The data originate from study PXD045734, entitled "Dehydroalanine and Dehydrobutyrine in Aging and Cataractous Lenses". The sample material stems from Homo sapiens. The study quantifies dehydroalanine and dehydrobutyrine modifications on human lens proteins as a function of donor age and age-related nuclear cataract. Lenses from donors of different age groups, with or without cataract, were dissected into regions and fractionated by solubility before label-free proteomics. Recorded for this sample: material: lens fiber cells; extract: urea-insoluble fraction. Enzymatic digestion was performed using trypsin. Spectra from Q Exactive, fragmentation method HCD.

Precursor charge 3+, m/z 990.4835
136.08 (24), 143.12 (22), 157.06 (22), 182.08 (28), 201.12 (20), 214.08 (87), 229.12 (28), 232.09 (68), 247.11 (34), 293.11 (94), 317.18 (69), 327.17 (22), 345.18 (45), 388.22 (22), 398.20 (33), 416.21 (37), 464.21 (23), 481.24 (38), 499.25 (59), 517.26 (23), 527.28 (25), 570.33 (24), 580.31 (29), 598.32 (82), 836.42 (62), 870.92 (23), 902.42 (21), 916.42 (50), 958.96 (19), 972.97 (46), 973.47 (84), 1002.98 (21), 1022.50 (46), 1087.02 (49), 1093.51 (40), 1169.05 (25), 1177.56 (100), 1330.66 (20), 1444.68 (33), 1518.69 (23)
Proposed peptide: SSGLATVPAPGLERDHGAVEDLGGC[Carbamidomethyl]LVEY
P(correct): 0.90
Competing matches: none found
PTMs: carbamidomethylation on C25; Elemental formula: C127H201N35O45S; Calculated monoisotopic mass: 2968.4237 Da; Precursor error: +1.7 ppm; Bonds covered: 8 of 28; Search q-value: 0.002; Source protein: Phakinin (BFSP2, Q13515); Protein positions: 90-118; Measured neutral mass: 2968.429 Da; Specificity: one end was not made by the enzyme; Order taken from the database: S1-G3, P8-A9, P10-D15, H16-E28
Fragment matches: 1177.56: y22++; 293.11: y2-H2O; 214.08: b3-H2O; 598.32: b7-H2O; 317.18: a4; 232.09: b3; 499.25: b6-H2O; 345.18: b4; 1093.51: y20++; 416.21: b5; 398.20: b5-H2O; 229.12: internal VE; 182.08: y1; 1169.05: y22-NH3++; 136.08: Y immonium; 517.26: b6; 1518.69: y14; 388.22: a5; 157.06: b2-H2O; 327.17: b4-H2O; 201.12: internal TV